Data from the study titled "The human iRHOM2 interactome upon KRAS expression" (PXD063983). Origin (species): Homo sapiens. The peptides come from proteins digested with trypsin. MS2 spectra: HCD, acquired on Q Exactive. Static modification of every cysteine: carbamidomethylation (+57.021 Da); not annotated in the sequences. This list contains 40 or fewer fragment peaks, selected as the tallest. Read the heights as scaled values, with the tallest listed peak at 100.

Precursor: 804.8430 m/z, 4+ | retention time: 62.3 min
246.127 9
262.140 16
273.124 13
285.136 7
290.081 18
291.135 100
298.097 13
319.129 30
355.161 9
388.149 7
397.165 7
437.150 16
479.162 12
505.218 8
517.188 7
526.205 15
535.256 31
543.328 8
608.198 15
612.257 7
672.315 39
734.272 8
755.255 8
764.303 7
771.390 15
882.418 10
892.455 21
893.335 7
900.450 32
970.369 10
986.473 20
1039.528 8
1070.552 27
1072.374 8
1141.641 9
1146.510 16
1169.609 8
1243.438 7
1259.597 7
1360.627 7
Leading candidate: [Delta:H(2)C(2)]-EYCEFMHGYFHEEATLCSQVHCLDK
Assignment confidence: high
Lower-ranked matches: none close
Modified residues: an acetaldehyde adduct on the N-terminus; Share of listed intensity explained: 70%; Cleavages seen: 14 of 24; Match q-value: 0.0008; From protein: Inactive rhomboid protein 2 (RHBDF2, Q6PJF5); Organism: Homo sapiens; Measured neutral mass: 3215.343 Da
Assignments: y2 262.140 | internal-FH 285.136 | internal-CE 290.081 | a2 291.135 | internal-HC 298.097 | b2 319.129 | internal-VHC 397.165 | internal-CEF 437.150 | b3 479.162 | internal-HGYF 505.218 | internal-HCLD 526.205 | y4 535.256 | b4 608.198 | y5 672.315 | b11^2 764.303 | y6 771.390 | y7-NH3 882.418 | b13^2 893.335 | b15-H2O^2 970.369 | y8 986.473 | y9 1146.510 | b9 1243.438 | y10 1259.597 | y11 1360.627